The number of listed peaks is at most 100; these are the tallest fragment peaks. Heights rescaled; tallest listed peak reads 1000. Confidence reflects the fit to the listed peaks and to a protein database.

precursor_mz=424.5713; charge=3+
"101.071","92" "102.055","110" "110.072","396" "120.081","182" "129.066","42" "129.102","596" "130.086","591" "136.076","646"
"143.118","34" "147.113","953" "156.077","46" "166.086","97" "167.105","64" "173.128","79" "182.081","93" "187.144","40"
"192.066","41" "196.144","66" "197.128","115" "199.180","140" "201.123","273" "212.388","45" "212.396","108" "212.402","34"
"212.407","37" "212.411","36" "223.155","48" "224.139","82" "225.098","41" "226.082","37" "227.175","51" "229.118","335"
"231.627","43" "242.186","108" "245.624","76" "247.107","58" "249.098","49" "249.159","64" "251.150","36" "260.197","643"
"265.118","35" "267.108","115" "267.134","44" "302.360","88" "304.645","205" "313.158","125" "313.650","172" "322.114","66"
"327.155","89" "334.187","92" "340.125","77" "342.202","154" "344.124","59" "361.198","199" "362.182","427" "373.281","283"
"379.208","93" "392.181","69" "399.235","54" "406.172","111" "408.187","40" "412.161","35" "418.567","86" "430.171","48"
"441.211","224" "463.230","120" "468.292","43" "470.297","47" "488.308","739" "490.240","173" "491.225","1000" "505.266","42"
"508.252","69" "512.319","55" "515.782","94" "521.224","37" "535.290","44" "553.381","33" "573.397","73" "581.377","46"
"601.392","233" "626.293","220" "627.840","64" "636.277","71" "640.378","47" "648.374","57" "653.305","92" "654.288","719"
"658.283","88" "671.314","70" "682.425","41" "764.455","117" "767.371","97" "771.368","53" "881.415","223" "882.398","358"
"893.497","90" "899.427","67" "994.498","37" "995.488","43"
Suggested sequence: QIHEYLDIIK
Chance of being right: 99%
Modifications: none | Elemental formula: C59H94N14O17 | Monoisotopic mass: 1270.6921 Da | Error: -0.1 ppm | Measured neutral mass: 1270.692 Da | Peptide ends: one end was not made by the enzyme
Fragment assignments: 101.071 a(1), 102.055 E immonium, 110.072 H immonium, 129.102 y(1)-H2O, 130.086 y(1)-NH3, 136.076 Y immonium, 147.113 y(1), 187.144 y(3)++, 199.180 int. II-CO, 201.123 int. LD-CO, 223.155 int. IH-CO, 224.139 b(2)-H2O, 227.175 int. II, 229.118 int. LD, 242.186 y(2)-H2O, 245.624 b(4)-H2O++, 249.098 int. HE-H2O, 251.150 int. IH, 260.197 y(2), 267.108 int. HE, 327.155 b(5)-H2O++, 342.202 int. LDI, 361.198 b(3)-H2O, 362.182 b(3)-NH3, 373.281 y(3), 379.208 b(3), 392.181 int. YLD, 412.161 int. HEY-H2O, 418.567 precursor-H2O+++, 430.171 int. HEY, 441.211 b(7)-H2O++, 470.297 y(4)-H2O, 488.308 y(4), 490.240 b(4)-H2O, 491.225 b(4)-NH3, 505.266 int. YLDI, 508.252 b(4), 515.782 y(8)++, 521.224 int. EYLD, 601.392 y(5), 653.305 b(5)-H2O, 654.288 b(5)-NH3, 671.314 b(5), 764.455 y(6), 767.371 b(6)-NH3, 881.415 b(7)-H2O, 882.398 b(7)-NH3, 893.497 y(7), 899.427 b(7), 994.498 b(8)-H2O, 995.488 b(8)-NH3

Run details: The origin of the sample is Legionella pneumophila. Cleaved with trypsin. Instrument: Q Exactive, HCD.